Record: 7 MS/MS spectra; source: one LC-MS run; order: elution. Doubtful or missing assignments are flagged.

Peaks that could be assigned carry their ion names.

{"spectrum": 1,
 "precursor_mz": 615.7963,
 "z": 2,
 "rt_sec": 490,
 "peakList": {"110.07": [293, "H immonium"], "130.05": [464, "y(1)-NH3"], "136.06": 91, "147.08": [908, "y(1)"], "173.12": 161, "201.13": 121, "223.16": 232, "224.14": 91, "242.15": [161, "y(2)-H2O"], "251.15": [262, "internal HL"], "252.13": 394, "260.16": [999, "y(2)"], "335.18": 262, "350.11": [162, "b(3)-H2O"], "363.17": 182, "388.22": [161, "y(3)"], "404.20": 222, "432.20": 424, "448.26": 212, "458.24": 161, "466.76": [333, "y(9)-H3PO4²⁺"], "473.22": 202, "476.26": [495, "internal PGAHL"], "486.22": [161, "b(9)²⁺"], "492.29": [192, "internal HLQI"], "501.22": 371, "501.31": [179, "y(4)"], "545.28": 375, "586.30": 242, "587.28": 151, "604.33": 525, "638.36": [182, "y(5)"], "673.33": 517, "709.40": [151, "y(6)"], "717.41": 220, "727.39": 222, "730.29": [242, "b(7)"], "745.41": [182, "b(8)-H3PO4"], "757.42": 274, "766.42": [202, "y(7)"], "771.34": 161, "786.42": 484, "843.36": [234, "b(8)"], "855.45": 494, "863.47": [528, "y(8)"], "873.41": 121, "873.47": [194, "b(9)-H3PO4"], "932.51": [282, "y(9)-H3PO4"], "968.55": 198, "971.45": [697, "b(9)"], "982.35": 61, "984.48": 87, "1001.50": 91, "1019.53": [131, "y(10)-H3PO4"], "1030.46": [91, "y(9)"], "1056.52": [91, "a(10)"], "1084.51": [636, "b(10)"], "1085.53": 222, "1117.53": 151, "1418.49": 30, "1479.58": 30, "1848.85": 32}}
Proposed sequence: LSS(+79.97)PGAHLQIQ - strong, 95% or LS(+79.97)SPGAHLQIQ - very weak, 5%
Mods: phosphorylation on S3

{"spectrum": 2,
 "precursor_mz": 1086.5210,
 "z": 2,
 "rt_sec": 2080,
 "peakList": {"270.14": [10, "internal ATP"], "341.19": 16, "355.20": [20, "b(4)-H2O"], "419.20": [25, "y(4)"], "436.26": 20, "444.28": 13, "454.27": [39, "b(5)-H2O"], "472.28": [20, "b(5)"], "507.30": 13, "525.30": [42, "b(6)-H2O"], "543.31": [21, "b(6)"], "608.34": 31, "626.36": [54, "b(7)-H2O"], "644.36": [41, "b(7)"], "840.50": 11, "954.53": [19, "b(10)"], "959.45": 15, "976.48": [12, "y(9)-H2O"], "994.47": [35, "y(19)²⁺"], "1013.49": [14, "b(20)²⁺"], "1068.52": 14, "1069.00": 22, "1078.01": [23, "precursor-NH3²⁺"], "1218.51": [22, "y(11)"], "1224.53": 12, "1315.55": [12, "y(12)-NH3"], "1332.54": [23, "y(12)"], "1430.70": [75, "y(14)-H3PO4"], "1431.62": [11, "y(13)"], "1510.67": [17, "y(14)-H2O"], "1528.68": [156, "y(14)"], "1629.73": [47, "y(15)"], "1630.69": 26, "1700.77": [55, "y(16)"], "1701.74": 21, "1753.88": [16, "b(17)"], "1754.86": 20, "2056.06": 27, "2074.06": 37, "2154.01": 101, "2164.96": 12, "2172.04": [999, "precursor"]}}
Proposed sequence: LATSVATPVNGS(+79.97)PLHEVNGTQ - strong, 85% or LATSVATPVNGSPLHEVNGT(+79.97)Q - very weak, 5%
Mods: phosphorylation on S12

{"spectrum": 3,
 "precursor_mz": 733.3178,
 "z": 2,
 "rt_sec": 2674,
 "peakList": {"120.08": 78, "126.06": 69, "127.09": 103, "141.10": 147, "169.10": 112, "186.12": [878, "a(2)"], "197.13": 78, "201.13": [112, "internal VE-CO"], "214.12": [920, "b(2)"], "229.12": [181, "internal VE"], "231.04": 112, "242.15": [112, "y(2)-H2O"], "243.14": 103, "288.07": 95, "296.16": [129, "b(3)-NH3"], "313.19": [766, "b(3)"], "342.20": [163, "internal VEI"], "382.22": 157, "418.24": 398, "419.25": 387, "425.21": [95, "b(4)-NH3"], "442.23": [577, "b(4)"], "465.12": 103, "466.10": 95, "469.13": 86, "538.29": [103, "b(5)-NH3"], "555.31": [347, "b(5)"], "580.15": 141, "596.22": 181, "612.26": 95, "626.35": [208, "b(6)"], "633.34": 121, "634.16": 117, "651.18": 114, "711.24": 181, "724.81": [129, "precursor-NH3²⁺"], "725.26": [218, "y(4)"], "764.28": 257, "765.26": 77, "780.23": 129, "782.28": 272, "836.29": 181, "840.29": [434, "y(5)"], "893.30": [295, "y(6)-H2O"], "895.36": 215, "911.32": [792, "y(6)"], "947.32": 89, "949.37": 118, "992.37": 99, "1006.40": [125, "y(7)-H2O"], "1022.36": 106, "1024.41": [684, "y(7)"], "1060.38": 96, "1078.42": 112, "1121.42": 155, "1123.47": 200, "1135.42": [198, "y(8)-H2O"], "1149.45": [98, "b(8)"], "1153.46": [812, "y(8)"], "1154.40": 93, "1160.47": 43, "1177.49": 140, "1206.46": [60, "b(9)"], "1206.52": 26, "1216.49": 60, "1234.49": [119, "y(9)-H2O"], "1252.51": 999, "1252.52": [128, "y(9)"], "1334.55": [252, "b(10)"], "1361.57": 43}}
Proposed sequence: NVVEIADC(+305.07)GQL - strong, 90%
Mods: glutathionylation on C8

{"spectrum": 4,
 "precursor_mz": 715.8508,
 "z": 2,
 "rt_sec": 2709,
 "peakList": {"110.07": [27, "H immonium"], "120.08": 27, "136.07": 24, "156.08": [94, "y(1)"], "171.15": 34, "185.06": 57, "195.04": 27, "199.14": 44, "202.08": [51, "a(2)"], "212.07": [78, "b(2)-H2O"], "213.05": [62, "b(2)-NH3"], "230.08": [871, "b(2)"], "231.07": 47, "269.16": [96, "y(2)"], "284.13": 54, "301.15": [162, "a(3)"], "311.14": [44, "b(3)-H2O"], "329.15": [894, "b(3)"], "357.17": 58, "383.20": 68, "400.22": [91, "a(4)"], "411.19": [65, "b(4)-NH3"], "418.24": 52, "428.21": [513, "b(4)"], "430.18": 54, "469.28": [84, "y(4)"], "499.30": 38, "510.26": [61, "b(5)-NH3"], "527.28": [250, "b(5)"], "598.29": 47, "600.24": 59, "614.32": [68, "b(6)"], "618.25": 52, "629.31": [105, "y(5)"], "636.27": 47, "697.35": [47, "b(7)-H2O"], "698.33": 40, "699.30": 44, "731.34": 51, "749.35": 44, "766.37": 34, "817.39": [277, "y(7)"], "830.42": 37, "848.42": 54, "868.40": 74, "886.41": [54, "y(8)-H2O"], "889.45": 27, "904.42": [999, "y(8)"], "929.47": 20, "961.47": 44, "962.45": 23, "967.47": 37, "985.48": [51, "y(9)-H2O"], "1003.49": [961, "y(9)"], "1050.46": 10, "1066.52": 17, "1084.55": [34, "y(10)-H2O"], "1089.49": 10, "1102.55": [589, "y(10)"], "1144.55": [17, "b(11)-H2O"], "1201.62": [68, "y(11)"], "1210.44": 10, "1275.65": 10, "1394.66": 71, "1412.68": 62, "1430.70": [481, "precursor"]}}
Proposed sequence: DNVVVSTSC(+57.02)SLLH - very strong, 99%
Mods: carbamidomethylation on C9

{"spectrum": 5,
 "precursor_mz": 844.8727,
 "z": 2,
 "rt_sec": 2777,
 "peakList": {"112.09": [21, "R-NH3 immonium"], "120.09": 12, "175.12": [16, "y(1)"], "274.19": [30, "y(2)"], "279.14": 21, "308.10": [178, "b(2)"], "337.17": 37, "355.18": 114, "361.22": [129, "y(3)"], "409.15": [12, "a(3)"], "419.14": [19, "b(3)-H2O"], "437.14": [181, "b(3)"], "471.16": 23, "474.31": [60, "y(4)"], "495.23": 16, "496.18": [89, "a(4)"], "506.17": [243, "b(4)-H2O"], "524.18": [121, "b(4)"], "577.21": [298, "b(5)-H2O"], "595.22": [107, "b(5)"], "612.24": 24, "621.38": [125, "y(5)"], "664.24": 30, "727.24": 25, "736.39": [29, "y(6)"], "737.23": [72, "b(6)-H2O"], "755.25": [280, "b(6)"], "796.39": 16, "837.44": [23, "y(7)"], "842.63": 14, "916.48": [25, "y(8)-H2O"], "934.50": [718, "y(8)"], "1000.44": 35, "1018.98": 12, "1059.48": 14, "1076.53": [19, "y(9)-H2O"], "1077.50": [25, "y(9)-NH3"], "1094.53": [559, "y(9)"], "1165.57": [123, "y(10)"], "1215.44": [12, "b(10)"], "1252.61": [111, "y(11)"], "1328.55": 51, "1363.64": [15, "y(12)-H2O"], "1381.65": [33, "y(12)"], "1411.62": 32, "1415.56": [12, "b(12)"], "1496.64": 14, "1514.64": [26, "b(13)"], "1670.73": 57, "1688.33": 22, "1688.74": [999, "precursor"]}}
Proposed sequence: RC(+47.98)ESAC(+57.02)PTDFLSVR - strong, 90%
Mods: trioxidation on C2 and carbamidomethylation on C6

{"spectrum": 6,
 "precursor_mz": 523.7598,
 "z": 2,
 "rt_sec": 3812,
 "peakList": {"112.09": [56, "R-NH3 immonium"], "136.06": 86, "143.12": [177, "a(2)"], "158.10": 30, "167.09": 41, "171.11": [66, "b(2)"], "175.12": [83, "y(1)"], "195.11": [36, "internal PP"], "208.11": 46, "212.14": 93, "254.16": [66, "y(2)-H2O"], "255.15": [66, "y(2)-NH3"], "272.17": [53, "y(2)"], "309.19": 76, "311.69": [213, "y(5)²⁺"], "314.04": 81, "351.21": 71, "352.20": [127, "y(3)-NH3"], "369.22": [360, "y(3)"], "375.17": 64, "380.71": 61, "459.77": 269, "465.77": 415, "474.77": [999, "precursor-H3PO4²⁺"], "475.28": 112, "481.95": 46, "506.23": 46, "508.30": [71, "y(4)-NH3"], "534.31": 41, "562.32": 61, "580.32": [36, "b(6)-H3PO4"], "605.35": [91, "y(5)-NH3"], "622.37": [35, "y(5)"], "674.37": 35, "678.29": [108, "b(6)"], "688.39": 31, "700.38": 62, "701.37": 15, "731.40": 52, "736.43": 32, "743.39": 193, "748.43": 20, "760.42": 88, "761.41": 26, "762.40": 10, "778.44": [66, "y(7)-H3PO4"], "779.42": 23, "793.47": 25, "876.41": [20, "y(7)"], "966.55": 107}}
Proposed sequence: GLSS(+79.97)PRPPR - moderate, 80% or GLS(+79.97)SPRPPR - very weak, 15%

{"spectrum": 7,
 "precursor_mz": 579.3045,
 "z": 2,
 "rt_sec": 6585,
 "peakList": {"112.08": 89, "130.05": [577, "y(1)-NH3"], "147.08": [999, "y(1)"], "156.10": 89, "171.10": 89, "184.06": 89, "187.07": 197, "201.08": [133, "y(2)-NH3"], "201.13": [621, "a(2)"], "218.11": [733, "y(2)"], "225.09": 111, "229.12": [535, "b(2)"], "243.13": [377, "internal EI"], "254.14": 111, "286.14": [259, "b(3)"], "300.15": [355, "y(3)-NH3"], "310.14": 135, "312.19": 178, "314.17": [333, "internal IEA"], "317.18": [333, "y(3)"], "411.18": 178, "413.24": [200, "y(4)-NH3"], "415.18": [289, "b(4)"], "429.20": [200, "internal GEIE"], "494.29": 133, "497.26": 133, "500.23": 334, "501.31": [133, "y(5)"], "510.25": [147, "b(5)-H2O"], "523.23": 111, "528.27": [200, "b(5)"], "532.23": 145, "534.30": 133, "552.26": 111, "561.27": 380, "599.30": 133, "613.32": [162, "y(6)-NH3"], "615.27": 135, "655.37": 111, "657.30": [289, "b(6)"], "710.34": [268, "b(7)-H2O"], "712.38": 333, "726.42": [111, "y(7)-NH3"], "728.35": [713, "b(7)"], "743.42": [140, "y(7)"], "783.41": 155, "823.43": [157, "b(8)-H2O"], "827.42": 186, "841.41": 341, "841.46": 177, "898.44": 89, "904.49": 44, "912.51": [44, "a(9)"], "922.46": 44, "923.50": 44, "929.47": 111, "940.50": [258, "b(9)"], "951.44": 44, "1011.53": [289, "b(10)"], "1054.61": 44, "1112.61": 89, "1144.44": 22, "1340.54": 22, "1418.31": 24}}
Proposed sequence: DLGEIEAIVAQ - very strong, 99%
Mods: none

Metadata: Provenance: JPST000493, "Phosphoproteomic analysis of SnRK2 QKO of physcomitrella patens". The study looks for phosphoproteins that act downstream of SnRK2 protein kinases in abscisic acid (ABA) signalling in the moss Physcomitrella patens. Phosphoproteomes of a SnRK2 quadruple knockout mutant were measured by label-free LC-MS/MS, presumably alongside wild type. The sample: organism: Physcomitrella patens. Proteolytic enzyme: trypsin. Data were collected on TripleTOF 5600.